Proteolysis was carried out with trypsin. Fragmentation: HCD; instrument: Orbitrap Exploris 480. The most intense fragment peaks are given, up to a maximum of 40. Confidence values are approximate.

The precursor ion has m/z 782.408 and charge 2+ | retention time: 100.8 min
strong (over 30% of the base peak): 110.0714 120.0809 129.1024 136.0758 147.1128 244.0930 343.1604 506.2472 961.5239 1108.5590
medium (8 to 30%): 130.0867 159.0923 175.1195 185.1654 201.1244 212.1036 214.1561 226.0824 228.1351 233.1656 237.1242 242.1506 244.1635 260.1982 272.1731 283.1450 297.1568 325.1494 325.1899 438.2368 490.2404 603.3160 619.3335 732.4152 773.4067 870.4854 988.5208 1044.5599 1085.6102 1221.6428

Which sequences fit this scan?
ENVIM(+15.99)TQILPC(+45.99)IK
Estimated confidence: 0.90
Next best: nothing close

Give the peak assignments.
y4 (506.25); b2 (244.09); y1 (147.11); y1-H2O (129.10); y9 (1108.56); y8 (961.52); b3 (343.16); y5 (619.33); y10 (1221.64); b2-H2O (226.08); QI internal (242.15); y9-CH4SO (1044.56); y6 (732.42); b3-H2O (325.15); b4-H2O (438.24); QI-CO internal (214.16); y1-NH3 (130.09); y2 (260.20)

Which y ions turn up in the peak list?
y1, y2, y4, y5, y6, y8, y9 and y10.

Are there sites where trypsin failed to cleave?
Missed cleavages: none.

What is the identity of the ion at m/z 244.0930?
m/z 244.0930, ion b2, the first 2 residues (EN), charge 1+.